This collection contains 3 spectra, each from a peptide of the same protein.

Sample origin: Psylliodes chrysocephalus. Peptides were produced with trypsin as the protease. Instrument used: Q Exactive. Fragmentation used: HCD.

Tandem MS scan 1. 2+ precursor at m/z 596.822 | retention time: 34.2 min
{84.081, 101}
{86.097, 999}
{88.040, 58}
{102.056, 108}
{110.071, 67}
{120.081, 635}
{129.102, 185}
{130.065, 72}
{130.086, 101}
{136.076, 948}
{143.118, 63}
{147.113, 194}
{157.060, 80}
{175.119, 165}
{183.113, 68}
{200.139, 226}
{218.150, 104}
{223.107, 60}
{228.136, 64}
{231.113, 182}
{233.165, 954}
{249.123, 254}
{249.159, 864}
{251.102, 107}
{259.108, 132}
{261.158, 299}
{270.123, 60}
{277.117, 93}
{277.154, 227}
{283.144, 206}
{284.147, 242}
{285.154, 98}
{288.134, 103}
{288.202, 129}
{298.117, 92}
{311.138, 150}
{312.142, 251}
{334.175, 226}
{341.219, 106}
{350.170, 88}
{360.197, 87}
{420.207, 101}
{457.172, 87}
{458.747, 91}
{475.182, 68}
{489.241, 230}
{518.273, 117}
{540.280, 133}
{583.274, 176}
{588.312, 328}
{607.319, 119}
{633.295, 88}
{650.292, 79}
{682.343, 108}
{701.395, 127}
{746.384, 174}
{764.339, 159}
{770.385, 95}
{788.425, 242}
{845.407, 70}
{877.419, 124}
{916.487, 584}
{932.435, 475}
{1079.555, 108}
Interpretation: LYGLLDHAYK, high
Fragment matches:
y1 147.113
y4 518.273
y5 633.295
y6 746.384
y8 916.487
y8²⁺ 458.747
y9 1079.555
y9²⁺ 540.280
b2 277.154
b3 334.175
y1-H2O 129.102
y1-NH3 130.086
a2 249.159
precursor-NH3²⁺ 588.312
imm(K-NH3) 84.081
imm(L/I) 86.097
imm(D) 88.040
imm(H) 110.071
imm(Y) 136.076

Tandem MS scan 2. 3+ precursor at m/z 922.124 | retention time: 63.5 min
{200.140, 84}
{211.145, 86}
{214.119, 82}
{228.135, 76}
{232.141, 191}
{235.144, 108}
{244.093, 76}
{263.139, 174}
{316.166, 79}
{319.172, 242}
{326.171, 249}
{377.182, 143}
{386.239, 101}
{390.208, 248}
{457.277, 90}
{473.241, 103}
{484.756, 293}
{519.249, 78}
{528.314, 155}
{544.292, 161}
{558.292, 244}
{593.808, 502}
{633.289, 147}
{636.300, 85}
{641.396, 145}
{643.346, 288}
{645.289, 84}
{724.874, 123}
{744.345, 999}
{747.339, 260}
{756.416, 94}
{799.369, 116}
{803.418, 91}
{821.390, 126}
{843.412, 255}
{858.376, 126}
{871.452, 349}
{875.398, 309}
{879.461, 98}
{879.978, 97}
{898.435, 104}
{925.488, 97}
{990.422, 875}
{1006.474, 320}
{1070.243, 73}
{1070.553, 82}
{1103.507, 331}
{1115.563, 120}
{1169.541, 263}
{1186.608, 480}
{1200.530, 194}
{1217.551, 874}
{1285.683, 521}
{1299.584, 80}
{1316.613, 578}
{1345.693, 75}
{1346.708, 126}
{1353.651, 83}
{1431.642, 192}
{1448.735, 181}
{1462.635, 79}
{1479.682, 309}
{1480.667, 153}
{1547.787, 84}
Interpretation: KSAVAAIDDPFAVYVNLDQNNEASGR, high
Fragment matches:
y2 232.141
y3 319.172
y4 390.208
y5 519.249
y6 633.289
y7 747.339
y8 875.398
y9 990.422
y10 1103.507
y11 1217.551
y12 1316.613
y13 1479.682
b4 386.239
b5 457.277
b6 528.314
b7 641.396
b8 756.416
b9 871.452
b10²⁺ 484.756
b11 1115.563
b11²⁺ 558.292
b12 1186.608
b12²⁺ 593.808
b13 1285.683
b13²⁺ 643.346
b14 1448.735
b14²⁺ 724.874
b15 1547.787
y8-NH3 858.376
y11-NH3 1200.530
y12-NH3 1299.584
y13-NH3 1462.635
b17-NH3²⁺ 879.461
int NL-CO 200.140
int VN 214.119
int NL 228.135
int VY-CO 235.144
int DQ 244.093
int VY 263.139
int PFA 316.166
int YVN 377.182

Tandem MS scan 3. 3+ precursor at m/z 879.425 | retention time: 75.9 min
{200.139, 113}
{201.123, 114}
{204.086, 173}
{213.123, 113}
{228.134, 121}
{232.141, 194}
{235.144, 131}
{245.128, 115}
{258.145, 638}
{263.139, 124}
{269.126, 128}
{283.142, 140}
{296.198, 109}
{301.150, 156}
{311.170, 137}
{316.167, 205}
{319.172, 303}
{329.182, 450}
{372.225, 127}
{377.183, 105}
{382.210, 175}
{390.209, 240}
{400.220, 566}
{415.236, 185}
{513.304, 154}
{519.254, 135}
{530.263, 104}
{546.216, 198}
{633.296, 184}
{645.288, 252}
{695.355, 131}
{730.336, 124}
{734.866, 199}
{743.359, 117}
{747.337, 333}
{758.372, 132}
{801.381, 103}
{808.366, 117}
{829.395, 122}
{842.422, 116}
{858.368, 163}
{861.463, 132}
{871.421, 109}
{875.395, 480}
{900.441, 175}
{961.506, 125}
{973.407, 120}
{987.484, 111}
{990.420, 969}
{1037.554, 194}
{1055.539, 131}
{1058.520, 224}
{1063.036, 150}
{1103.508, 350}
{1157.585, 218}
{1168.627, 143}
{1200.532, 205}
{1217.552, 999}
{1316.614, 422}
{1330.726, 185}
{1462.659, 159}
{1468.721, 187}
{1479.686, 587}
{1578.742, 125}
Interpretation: SAVAAIDDPFAVYVNLDQNNEASGR, high
Fragment matches:
y2 232.141
y3 319.172
y4 390.209
y5 519.254
y6 633.296
y7 747.337
y8 875.395
y9 990.420
y10 1103.508
y11 1217.552
y12 1316.614
y13 1479.686
y14 1578.742
b3 258.145
b4 329.182
b5 400.220
b6 513.304
b8 743.359
b10 987.484
b11 1058.520
b12 1157.585
y8-NH3 858.368
y9-NH3 973.407
y11-NH3 1200.532
y13-NH3 1462.659
b4-H2O 311.170
b5-H2O 382.210
a5 372.225
int NL-CO 200.139
int NL 228.134
int VY-CO 235.144
int PF 245.128
int VY 263.139
int PFA 316.167
int YVN 377.183
int PFAV 415.236

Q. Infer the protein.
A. Glucosidase II subunit alpha (PSYICH_LOCUS11686, A0A9P0D693).

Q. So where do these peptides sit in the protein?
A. LYGLLDHAYK (198-207), KSAVAAIDDPFAVYVNLDQNNEASGR (747-772), SAVAAIDDPFAVYVNLDQNNEASGR (748-772).

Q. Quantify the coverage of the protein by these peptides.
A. 4% of the sequence (36 out of 870 residues).